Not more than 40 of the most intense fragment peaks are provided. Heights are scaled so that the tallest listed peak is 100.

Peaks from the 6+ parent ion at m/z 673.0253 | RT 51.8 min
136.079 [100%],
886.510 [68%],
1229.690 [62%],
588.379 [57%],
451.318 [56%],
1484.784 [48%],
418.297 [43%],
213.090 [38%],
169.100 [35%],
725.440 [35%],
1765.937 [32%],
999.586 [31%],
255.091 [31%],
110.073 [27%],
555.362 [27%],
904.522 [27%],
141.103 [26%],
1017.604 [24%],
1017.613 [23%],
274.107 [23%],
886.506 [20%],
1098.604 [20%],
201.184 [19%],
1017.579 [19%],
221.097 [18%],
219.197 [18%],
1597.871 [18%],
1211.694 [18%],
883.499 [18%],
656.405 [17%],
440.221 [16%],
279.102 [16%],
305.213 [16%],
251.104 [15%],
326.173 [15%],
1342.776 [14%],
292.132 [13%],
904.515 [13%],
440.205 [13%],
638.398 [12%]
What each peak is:
  451.318 y1
  588.379 y2
  725.440 y3
  1098.604 y6
  1211.694 y7
  1484.784 y10
  1597.871 y11
  1765.937 y13
  883.499 y13++
  418.297 b1
  555.362 b2
  656.405 b3
  904.522 b5
  1017.604 b6
  1229.690 b8
  1342.776 b9
  638.398 b3-H2O
  886.510 b5-H2O
  999.586 b6-H2O
  292.132 internal YGA
  326.173 internal LPD
  110.073 immonium H
  136.079 immonium Y
  305.213 intact tag
Best match: [iTRAQ8plex]-LHTFTLPDLNYDYGALEPAISGEIMEIHHK[iTRAQ8plex]
Conf.: 99%
Other candidates: none
Chemical formula: C170[13C]14H282N44[15N]2O53S
Mass error: +4.1 ppm
Matched intensity: 70%
Cleavages seen: 15 of 29
Order not fixed by the main ion series: F4-T5, P7-D8, N10-E17, P18-A19, S21-E23, M25-I27

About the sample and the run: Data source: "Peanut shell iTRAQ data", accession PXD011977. Source organism: Arachis hypogaea. Recorded for this sample: run type: fraction series; material: shell; extract: high-pH reversed-phase peptide fraction; itraq channels: mixed treatment conditions. Proteolysis was carried out with trypsin. The instrument in this experiment was TripleTOF 5600.